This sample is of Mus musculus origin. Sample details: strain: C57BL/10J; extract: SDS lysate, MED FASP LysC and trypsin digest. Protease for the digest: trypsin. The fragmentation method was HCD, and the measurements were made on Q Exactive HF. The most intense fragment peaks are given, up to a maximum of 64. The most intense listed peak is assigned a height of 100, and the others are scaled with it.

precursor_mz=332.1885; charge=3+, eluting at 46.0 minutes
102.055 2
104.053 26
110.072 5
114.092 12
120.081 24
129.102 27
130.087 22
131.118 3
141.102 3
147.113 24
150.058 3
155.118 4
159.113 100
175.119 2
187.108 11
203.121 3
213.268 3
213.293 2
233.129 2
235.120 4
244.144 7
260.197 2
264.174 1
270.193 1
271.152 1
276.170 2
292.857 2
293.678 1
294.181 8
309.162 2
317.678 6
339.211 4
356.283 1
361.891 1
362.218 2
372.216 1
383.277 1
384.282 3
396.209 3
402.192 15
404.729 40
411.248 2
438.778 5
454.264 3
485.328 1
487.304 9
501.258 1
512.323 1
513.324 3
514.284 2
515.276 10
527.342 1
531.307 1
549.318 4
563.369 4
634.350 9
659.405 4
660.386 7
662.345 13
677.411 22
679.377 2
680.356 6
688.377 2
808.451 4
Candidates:
1) SVMNRIFK: 0.99
Modified residues: none | Calculated mass: 993.5430 Da | Precursor mass error: +0.7 ppm | Intensity explained: 70% | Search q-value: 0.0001 | Protein match: GTPase-activating protein and VPS9 domain-containing protein 1 (Gapvd1, Q6PAR5) | Organism: Mus musculus | Precursor neutral mass: 993.544 Da | Order not shown by the fragments: R5-I6
Fragment ions: 104.053: imm(M); 120.081: imm(F); 129.102: y1-H2O; 130.087: y1-NH3; 147.113: y1; 159.113: a2; 187.108: b2; 270.193: internal RI; 271.152: internal NR; 276.170: y2-H2O; 294.181: y2; 339.211: y5 2+; 402.192: internal MNR; 404.729: y6 2+; 454.264: y7 2+; 501.258: internal VMNR; 515.276: internal MNRI; 531.307: internal NRIF; 563.369: y4; 660.386: y5-NH3; 677.411: y5; 808.451: y6